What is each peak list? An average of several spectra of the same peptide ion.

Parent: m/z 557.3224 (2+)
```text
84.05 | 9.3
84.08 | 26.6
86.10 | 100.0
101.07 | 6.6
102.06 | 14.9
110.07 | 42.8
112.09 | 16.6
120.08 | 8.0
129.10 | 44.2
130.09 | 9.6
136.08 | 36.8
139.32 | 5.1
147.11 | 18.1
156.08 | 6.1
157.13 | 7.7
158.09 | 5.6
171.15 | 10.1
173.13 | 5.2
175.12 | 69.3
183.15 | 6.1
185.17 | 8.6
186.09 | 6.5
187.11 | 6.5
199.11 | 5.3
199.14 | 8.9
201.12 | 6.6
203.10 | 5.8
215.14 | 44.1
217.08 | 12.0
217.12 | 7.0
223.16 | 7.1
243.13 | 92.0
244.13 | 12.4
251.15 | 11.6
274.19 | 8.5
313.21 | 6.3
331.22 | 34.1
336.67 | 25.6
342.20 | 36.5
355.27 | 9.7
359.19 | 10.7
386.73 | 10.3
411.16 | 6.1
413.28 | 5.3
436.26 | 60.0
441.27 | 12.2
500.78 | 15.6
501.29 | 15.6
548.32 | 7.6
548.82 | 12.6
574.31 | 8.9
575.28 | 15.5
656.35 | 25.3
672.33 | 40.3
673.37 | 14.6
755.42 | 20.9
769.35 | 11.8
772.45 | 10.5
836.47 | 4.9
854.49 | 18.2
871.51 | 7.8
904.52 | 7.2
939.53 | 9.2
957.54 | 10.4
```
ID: LEVVVNERR 99%
PTMs: none | Share of listed intensity explained: 61% | Protein match: DNA-binding protein H-NS (hns, P0ACF8) | Organism: Escherichia coli | Order taken from the database: N6-E7
Peak identities:
84.05 imm. E-H2O
86.10 imm. L/I
102.06 imm. E
112.09 imm. R-NH3
158.09 y1-NH3
171.15 internal-VV-CO
175.12 y1
199.14 internal-VV
215.14 a2
243.13 b2
244.13 b2 isotope
313.21 y2-H2O
331.22 y2
342.20 b3
386.73 y6 2+
413.28 a4
436.26 y7 2+
441.27 b4
500.78 y8 2+
501.29 y8 2+ isotope
548.32 prec-H2O 2+
548.82 prec-NH3 2+
574.31 y4
656.35 y5-NH3
673.37 y5
755.42 y6-NH3
772.45 y6
854.49 y7-NH3
871.51 y7
939.53 b8

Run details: The sample material stems from Escherichia coli. Fragmentation used: HCD.